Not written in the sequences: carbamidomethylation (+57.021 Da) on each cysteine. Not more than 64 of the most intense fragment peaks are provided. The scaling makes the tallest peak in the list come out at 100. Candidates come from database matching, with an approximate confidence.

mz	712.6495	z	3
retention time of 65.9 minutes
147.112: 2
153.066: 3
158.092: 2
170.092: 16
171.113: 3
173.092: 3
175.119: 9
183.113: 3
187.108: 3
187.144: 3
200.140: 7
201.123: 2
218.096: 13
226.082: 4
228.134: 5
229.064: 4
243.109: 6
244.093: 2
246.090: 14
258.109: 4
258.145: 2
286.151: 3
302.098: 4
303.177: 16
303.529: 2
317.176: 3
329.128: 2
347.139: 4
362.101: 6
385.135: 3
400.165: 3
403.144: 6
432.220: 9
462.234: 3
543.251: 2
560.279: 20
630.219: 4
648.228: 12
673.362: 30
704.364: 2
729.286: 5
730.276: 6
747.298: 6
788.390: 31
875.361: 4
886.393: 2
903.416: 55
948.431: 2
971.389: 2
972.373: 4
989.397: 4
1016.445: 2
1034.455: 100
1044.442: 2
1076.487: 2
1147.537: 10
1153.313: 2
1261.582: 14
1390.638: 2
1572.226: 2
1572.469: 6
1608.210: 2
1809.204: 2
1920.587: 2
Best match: NMTADDVQNIMDDIQEQR, confident
PTMs: none
Chemical formula: C84H138N26O35S2
Cleavages seen: 14 of 17
Source protein: Snf7-related (G4VK88)
Protein positions: 118-135
Organism: Schistosoma mansoni
Measured neutral mass: 2134.927 Da
Residues whose order the peaks leave open: N1-M2, A4-D6
Fragment annotation: 175.119 [y1] | 303.177 [y2] | 432.220 [y3] | 560.279 [y4] | 673.362 [y5] | 788.390 [y6] | 903.416 [y7] | 1034.455 [y8] | 1147.537 [y9] | 1261.582 [y10] | 246.090 [b2] | 347.139 [b3] | 648.228 [b6] | 747.298 [b7] | 875.361 [b8] | 989.397 [b9] | 158.092 [y1-NH3] | 286.151 [y2-NH3] | 543.251 [y4-NH3] | 886.393 [y7-NH3] | 1016.445 [y8-H2O] | 229.064 [b2-NH3] | 329.128 [b3-H2O] | 400.165 [b4-H2O] | 630.219 [b6-H2O] | 729.286 [b7-H2O] | 730.276 [b7-NH3] | 971.389 [b9-H2O] | 972.373 [b9-NH3] | 218.096 [a2] | 173.092 [internal TA] | 200.140 [internal VQ-CO] | 228.134 [internal VQ] | 243.109 [internal QN] | 258.109 [internal QE] | 302.098 [internal ADD] | 362.101 [internal MDD] | 403.144 [internal TADD]
Likely also present: AVIGEAYMLNQDEELWEK [z=3] - 147.112 [y1] | 171.113 [b2] | 462.234 [y3] | 704.364 [b7] | 948.431 [y7] | 1076.487 [y8]

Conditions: The sample derives from Schistosoma mansoni. Recorded for this sample: material: esophageal fragment; time: adult, 45 days after mouse infection. Proteins were subjected to digestion with trypsin.